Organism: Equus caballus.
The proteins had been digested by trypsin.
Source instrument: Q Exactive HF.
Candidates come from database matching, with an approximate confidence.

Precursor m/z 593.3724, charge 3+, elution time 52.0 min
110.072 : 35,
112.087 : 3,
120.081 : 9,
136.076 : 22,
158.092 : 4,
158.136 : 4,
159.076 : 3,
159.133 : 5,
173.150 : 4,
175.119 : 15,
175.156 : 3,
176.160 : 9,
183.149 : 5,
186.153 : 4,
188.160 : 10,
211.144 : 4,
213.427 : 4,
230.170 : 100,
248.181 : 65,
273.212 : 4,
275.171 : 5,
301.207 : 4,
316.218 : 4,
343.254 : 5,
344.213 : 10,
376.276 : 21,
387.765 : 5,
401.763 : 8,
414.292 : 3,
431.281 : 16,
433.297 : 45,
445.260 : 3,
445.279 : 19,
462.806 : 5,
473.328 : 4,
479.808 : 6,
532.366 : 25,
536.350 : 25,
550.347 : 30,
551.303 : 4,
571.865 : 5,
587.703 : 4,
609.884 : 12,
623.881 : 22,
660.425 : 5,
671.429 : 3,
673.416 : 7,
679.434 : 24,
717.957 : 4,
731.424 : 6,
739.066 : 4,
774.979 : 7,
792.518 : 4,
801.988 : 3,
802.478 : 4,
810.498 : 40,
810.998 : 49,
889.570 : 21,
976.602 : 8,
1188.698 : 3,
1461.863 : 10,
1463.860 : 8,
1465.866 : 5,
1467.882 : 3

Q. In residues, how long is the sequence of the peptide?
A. Residues: 10.

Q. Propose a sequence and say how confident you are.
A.
1. [TMT6plex]-NTK[TMT6plex]SPLFVGK[TMT6plex] (confident)

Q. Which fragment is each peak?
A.
tag ion	230.170
y2	433.297
b6^2	550.347
y3	532.366
y4	679.434
b7^2	623.881
y1	376.276
y6	889.570
b4^2	445.279
b1	344.213
imm F	120.081
y7	976.602
b3^2	401.763
b8^2	673.416
precursor-17^3	587.703
y9^2	717.957
y5	792.518
a1	316.218
b2	445.260

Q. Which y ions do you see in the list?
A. y1, y2, y3, y4, y5, y6, y7 and y9.